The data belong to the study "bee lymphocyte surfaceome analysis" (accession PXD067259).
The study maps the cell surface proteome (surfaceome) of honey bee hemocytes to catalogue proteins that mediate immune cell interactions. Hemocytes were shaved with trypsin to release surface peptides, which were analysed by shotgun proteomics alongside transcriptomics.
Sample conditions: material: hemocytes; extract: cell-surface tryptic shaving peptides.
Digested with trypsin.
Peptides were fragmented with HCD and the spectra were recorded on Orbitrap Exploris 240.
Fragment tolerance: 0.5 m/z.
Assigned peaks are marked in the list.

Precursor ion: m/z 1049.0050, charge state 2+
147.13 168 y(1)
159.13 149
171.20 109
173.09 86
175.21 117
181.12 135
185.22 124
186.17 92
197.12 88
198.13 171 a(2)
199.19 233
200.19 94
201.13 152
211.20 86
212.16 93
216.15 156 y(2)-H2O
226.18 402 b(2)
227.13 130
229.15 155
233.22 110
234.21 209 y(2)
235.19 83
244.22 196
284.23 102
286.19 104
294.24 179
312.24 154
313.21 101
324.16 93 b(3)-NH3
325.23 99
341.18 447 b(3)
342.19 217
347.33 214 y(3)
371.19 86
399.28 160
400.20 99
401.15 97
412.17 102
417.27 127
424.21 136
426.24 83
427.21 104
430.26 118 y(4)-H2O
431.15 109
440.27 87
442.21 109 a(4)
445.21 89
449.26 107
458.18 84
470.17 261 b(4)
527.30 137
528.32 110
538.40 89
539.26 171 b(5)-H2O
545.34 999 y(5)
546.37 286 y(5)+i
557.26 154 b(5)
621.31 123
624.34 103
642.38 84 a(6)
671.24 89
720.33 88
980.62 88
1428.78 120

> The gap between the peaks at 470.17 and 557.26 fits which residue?
The two peaks differ by 87.09; this matches serine (S), residue mass 87.03.

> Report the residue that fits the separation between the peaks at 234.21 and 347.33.
Between the peaks lies a gap of 113.12, matching leucine or isoleucine (L/I), for which the residue mass is 113.08.

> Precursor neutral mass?
From (m/z − 1.00728) × 2 we get 2095.995 Da.

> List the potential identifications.
PQDESIYGDIGDYVPTISK 99%

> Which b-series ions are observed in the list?
b2, b3, b4 and b5.

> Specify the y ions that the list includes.
y1, y2, y3 and y5.

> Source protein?
N(4)-(beta-N-acetylglucosaminyl)-L-asparaginase (LOC411392, A0A7M7MM38), residues 691 to 709.

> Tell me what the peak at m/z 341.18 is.
The peak at m/z 341.18 is assigned to b(3), which represents the first 3 residues (PQD), charge 1+.